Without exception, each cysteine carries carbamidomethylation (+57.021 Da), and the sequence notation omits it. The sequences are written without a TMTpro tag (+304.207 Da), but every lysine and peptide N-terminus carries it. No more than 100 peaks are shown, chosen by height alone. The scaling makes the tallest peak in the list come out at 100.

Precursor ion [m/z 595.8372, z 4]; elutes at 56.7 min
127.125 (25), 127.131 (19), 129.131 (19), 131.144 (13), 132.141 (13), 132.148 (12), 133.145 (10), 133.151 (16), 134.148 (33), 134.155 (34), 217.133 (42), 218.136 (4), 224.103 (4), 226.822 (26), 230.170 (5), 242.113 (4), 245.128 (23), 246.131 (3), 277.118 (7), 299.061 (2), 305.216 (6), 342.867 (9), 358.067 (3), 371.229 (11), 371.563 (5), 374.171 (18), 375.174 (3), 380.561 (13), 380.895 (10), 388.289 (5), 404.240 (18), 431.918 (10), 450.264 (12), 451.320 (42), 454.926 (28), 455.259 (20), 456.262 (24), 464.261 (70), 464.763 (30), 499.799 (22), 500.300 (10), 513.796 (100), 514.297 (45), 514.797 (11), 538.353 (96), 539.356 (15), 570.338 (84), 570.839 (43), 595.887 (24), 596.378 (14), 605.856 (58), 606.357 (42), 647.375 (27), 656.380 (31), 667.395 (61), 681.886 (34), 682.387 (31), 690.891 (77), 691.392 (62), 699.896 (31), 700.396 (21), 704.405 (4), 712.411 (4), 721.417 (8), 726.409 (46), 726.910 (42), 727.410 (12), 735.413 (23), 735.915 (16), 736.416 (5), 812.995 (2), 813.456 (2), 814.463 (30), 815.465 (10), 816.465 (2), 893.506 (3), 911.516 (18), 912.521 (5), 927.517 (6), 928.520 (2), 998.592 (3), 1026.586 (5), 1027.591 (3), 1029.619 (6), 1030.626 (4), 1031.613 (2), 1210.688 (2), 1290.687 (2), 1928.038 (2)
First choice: RPMTHVIATSAPFESK
Reliability: secure, 99%
Next best: none found
Organism: Bdellovibrio bacteriovorus
Measured neutral mass: 2379.320 Da
Order not shown by the fragments: R1-H5
Explained peaks: 127.125 -> tag reporter, 127.131 -> tag reporter, 129.131 -> tag reporter, 131.144 -> tag reporter, 132.141 -> tag reporter, 132.148 -> tag reporter, 133.145 -> tag reporter, 133.151 -> tag reporter, 134.148 -> tag reporter, 134.155 -> tag reporter, 217.133 -> int. PF-CO, 218.136 -> int. PF-CO 13C, 245.128 -> int. PF, 246.131 -> int. PF 13C, 277.118 -> int. FE, 305.216 -> tag ion, 342.867 -> b6+++, 374.171 -> int. PFE, 375.174 -> int. PFE 13C, 380.561 -> b7+++, 380.895 -> b7+++ 13C, 404.240 -> b8+++, 451.320 -> y1+, 456.262 -> y5++, 464.261 -> b5++, 464.763 -> b5++ 13C, 513.796 -> b6++, 514.297 -> b6++ 13C, 514.797 -> b6++ 13C2, 538.353 -> y2+, 539.356 -> y2+ 13C, 570.338 -> b7++, 570.839 -> b7++ 13C, 605.856 -> b8++, 606.357 -> b8++ 13C, 647.375 -> b9-H2O++, 656.380 -> b9++, 667.395 -> y3+, 690.891 -> b10-H2O++, 691.392 -> b10-H2O++ 13C, 699.896 -> b10++, 700.396 -> b10++ 13C, 726.409 -> b11-H2O++, 726.910 -> b11-H2O++ 13C, 727.410 -> b11-H2O++ 13C2, 735.413 -> b11++, 735.915 -> b11++ 13C, 736.416 -> b11++ 13C2, 814.463 -> y4+, 815.465 -> y4+ 13C, 816.465 -> y4+ 13C2, 893.506 -> y5-H2O+, 911.516 -> y5+, 912.521 -> y5+ 13C, 927.517 -> b5+, 928.520 -> b5+ 13C, 998.592 -> a6+, 1026.586 -> b6+, 1027.591 -> b6+ 13C

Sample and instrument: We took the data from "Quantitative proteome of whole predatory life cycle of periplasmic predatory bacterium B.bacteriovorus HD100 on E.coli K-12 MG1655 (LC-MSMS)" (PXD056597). Sampled organism(s): Bdellovibrio bacteriovorus HD100. Recorded for this sample: strain: HD100 and K-12 MG1655; material: cell pellet; genotype: wild type; medium: Ca/HEPES buffer. Proteins were proteolysed with trypsin. Spectra from Orbitrap Fusion Lumos.